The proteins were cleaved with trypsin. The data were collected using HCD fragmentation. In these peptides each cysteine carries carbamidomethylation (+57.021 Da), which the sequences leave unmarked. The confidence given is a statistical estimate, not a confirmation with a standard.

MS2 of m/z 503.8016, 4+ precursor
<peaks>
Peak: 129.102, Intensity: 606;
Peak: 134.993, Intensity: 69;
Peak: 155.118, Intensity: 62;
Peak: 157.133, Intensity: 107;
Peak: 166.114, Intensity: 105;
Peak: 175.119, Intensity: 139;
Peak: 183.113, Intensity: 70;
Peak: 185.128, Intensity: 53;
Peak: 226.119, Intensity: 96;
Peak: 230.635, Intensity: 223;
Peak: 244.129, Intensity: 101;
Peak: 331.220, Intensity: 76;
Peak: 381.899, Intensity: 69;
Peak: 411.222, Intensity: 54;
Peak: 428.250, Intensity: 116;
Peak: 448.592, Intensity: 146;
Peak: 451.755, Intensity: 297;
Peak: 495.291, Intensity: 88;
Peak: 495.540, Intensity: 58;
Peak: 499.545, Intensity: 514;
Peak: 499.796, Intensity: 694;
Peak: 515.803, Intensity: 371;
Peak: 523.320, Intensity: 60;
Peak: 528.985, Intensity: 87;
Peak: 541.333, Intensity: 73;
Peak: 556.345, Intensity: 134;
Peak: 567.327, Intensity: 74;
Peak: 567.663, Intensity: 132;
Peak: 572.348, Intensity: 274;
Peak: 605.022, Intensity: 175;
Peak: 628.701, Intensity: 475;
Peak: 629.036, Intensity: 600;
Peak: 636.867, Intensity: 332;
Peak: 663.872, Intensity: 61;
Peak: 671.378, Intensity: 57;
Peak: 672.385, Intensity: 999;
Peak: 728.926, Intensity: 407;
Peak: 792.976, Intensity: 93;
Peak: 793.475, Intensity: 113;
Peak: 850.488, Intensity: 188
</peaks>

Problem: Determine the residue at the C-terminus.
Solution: Arginine (R).

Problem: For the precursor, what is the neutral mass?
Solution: Take the m/z, subtract 1.00728, multiply what remains by 4, and you get 2011.177 Da.

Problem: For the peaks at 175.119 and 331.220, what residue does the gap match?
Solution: With a residue mass of 156.101, arginine (R) matches the gap of 156.101.

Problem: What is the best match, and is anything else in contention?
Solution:
1. KALDKIAEIKSLLEERR - 0.99

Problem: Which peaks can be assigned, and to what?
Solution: 157.133 [internal-AL-CO]; 166.114 [y2^2]; 175.119 [y1]; 183.113 [b2-NH3]; 185.128 [internal-AL]; 230.635 [y3^2]; 244.129 [internal-DK]; 331.220 [y2]; 381.899 [y9^3]; 411.222 [b4-NH3]; 428.250 [b4]; 448.592 [y11^3]; 451.755 [y7^2]; 499.545 [precursor-NH3^4]; 499.796 [precursor-NH3^4 iso1]; 515.803 [y8^2]; 528.985 [y13^3]; 556.345 [b5]; 567.327 [y14^3]; 567.663 [y14^3 iso1]; 572.348 [y9^2]; 605.022 [y15^3]; 628.701 [y16^3]; 629.036 [y16^3 iso1]; 636.867 [y10^2]; 663.872 [y11-NH3^2]; 672.385 [y11^2]; 728.926 [y12^2]; 792.976 [y13^2]; 793.475 [y13^2 iso1]; 850.488 [y14^2]